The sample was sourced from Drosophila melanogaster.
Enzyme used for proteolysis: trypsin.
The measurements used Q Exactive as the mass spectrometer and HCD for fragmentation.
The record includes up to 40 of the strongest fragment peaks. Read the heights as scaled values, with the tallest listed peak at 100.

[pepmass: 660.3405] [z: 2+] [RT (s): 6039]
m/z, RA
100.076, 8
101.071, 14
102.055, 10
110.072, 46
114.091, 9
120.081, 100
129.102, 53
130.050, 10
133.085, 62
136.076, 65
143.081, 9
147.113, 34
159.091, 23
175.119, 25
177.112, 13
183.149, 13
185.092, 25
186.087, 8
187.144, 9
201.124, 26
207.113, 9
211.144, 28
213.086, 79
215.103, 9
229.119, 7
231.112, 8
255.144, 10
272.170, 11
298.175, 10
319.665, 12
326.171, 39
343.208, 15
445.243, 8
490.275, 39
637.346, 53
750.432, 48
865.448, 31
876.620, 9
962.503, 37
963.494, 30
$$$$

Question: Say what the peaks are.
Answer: 175.119 y1 +R; 272.170 y2 +P; 343.208 y3 +A; 490.275 y4 +F; 637.346 y5 +F; 750.432 y6 +L; 865.448 y7 +D; 962.503 y8 +P; 255.144 y2-NH3; 231.112 a2; 326.171 internal-PDL; 101.071 imm(Q); 120.081 imm(F)

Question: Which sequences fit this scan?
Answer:
* [Gln->pyro-Glu]-QFVPDLFFAPR [firm]

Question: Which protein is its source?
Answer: Paired amphipathic helix protein Sin3a (Sin3A, A0A0B4K765), residues 1303 to 1313 (not unique: other genes encoding it, 5).

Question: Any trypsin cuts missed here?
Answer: The peptide contains none.